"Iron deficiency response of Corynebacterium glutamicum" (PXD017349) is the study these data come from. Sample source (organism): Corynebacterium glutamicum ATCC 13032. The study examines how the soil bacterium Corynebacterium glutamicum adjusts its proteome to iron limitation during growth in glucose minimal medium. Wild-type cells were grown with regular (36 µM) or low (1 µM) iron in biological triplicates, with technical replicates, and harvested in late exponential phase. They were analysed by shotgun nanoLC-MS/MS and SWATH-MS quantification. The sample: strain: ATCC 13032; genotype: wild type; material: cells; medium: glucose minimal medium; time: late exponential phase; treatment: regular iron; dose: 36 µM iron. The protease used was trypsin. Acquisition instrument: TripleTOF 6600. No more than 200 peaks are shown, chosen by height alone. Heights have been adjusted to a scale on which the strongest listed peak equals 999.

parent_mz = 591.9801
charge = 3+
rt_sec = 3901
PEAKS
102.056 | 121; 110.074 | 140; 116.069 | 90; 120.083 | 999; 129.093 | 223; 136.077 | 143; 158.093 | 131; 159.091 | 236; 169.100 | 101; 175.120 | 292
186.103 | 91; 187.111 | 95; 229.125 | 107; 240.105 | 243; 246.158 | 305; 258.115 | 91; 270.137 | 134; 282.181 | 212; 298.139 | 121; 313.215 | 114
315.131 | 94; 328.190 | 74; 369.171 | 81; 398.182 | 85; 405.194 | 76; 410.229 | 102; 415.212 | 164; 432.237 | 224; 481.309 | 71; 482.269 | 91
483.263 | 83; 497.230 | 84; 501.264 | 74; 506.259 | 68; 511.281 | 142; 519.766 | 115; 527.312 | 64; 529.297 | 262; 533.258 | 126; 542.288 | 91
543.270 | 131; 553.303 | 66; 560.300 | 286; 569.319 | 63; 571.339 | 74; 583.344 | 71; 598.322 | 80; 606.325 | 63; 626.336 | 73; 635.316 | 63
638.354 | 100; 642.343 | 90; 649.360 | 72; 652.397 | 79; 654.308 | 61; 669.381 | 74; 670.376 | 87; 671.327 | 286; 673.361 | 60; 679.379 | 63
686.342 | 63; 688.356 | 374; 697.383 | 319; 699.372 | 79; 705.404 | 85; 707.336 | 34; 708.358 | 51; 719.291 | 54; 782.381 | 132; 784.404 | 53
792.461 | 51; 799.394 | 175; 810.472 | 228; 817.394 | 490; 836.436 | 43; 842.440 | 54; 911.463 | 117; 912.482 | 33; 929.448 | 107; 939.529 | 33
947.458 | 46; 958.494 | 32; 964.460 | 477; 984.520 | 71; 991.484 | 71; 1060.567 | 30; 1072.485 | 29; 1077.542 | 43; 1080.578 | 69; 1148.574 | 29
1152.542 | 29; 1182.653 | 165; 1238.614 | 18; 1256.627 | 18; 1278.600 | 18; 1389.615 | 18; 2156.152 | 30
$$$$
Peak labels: 120.083 imm(F), 817.394 y6, 964.460 y7, 688.356 y5, 697.383 b7, 246.158 y2, 175.120 y1, 560.300 y4, 671.327 y5-NH3, 529.297 b5, 159.091 imm(W), 810.472 b8, 432.237 y3, 282.181 int(PAL), 799.394 y6-H2O, 415.212 y3-NH3, 511.281 b5-H2O, 158.093 y1-NH3, 543.270 y4-NH3, 102.056 imm(E), 298.139 int(EPA), 229.125 y2-NH3, 679.379 b7-H2O, 792.461 b8-H2O, 1077.542 y8, 939.529 b9-H2O, 1148.574 y9
Top hit: KLASEPALFEQQWAR
Conf.: 0.99
Modifications: none
Molecular formula: C81H124N22O23
Monoisotopic mass: 1772.9210 Da
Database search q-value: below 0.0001
Taxon: Corynebacterium glutamicum
Neutral mass: 1772.918 Da